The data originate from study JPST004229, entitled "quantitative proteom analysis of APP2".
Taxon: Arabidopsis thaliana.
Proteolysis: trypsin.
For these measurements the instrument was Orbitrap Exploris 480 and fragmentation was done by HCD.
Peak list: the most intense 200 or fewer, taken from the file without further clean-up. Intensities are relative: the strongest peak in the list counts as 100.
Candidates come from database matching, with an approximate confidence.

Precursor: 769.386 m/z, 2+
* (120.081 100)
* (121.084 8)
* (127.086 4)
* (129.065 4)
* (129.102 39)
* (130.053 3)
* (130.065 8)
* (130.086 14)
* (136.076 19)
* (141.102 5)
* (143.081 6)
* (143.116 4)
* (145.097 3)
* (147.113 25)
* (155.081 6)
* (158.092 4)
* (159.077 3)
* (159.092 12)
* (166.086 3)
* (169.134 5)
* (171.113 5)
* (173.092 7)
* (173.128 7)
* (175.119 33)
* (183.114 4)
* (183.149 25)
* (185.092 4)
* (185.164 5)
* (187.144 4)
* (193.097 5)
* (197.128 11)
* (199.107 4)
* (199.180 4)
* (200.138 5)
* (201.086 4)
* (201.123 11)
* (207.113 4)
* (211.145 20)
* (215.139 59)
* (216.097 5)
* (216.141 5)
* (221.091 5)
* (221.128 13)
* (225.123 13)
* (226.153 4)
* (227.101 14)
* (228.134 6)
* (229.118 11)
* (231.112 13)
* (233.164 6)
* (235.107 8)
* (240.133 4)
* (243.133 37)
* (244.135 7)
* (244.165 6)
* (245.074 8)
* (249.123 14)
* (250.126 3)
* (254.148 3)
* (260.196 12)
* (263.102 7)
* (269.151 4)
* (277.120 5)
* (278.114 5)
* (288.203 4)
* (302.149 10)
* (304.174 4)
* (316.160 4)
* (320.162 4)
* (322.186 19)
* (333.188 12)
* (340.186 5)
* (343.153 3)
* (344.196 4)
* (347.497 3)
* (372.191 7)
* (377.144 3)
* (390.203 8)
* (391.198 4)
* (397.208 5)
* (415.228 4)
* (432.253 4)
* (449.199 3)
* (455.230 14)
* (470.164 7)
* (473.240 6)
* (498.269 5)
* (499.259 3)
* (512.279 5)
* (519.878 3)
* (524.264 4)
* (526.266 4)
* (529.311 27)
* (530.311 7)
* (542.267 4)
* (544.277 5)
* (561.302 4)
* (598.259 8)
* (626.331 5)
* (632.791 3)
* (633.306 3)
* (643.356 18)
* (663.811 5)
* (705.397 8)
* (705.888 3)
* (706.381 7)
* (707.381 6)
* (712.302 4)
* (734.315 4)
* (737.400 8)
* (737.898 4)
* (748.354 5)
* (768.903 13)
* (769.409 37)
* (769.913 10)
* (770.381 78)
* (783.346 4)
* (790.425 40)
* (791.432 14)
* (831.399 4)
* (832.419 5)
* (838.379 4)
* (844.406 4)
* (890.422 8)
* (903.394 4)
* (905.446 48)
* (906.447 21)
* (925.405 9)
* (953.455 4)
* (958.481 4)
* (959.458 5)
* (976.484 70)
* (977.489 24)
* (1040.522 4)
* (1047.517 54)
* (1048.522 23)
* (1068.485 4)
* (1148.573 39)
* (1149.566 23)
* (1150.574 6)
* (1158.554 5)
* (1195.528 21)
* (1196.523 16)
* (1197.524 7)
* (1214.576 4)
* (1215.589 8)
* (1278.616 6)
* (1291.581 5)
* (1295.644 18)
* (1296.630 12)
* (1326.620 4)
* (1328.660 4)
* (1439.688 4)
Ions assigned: 175.119 (y1), 333.188 (y3), 432.253 (y4), 529.311 (y5), 643.356 (y6), 790.425 (y7), 905.446 (y8), 976.484 (y9), 1047.517 (y10), 524.264 (y10++), 1148.573 (y11), 1295.644 (y12), 243.133 (b2), 390.203 (b3), 748.354 (b7), 158.092 (y1-NH3), 316.160 (y3-NH3), 415.228 (y4-NH3), 512.279 (y5-NH3), 626.331 (y6-NH3), 958.481 (y9-H2O), 959.458 (y9-NH3), 1278.616 (y12-NH3), 225.123 (b2-H2O), 372.191 (b3-H2O), 473.240 (b4-H2O), 544.277 (b5-H2O), 215.139 (a2), 143.081 (int AA), 145.097 (int TA-CO), 155.081 (int TA-H2O), 159.077 (int SA), 169.134 (int PV-CO), 173.092 (int TA), 197.128 (int PV), 221.128 (int FT-CO), 231.112 (int FT-H2O), 235.107 (int DF-CO), 249.123 (int FT), 263.102 (int DF), 302.149 (int FTA-H2O), 320.162 (int FTA), 377.144 (int DFN), 391.198 (int FTAA), 120.081 (immonium F), 121.084 (immonium F M+1), 216.141 (a2 M+1), 244.135 (b2 M+1), 250.126 (int FT M+1), 530.311 (y5 M+1), 791.432 (y7 M+1), 906.447 (y8 M+1), 977.489 (y9 M+1), 1048.522 (y10 M+1), 1149.566 (y11 M+1), 1150.574 (y11 M+2)
Best hit: ELFTAADFNPVSAR
Confidence: 99%
Mods: none
Monoisotopic mass: 1536.7573 Da
Matched intensity: 53%
Bond coverage: 11 of 13
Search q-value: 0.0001
Observed mass: 1536.757 Da
Residues the ladder does not order: E1-L2, S12-A13